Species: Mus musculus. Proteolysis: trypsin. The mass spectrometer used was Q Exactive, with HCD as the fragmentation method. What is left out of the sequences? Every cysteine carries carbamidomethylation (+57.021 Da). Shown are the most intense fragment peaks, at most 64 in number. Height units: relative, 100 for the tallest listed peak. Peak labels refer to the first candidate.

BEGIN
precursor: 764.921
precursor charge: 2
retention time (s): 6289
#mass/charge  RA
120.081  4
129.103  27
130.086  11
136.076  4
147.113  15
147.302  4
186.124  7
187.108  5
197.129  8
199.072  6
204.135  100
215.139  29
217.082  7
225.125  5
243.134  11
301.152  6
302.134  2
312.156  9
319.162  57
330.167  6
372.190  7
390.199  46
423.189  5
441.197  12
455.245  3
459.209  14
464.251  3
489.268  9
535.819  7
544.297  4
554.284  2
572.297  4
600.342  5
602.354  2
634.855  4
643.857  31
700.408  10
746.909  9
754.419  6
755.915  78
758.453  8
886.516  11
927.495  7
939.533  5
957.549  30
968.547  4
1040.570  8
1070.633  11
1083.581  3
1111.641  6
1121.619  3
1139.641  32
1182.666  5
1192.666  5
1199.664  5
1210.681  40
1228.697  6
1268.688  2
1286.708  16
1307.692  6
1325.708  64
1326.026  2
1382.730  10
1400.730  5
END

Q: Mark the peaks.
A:
mz,ion
147.113,y1
204.135,y2
319.162,y3
390.199,y4
489.268,y5
602.354,y6
758.453,y7
886.516,y8
957.549,y9
1070.633,y10
535.819,y10++
1199.664,y11
600.342,y11++
1286.708,y12
643.857,y12++
243.134,b2
330.167,b3
459.209,b4
572.297,b5
927.495,b8
464.251,b8++
1040.570,b9
1139.641,b10
1210.681,b11
1325.708,b12
1382.730,b13
129.103,y1-H2O
130.086,y1-NH3
186.124,y2-H2O
187.108,y2-NH3
301.152,y3-H2O
302.134,y3-NH3
372.190,y4-H2O
1268.688,y12-H2O
634.855,y12-H2O++
225.125,b2-H2O
312.156,b3-H2O
441.197,b4-H2O
554.284,b5-H2O
455.245,b8-H2O++
1192.666,b11-H2O
1307.692,b12-H2O
215.139,a2
544.297,a5
755.915,parent-H2O++
199.072,SE-H2O internal
217.082,SE internal

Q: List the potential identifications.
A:
- ELSEIAQRIVAN[Deamidated]GK (0.99)

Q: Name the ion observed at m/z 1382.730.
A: That peak, m/z 1382.730, is b13: the first 13 residues (ELSEIAQRIVANG), charge 1+.

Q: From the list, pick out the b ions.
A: b2, b3, b4, b5, b8, b9, b10, b11, b12 and b13.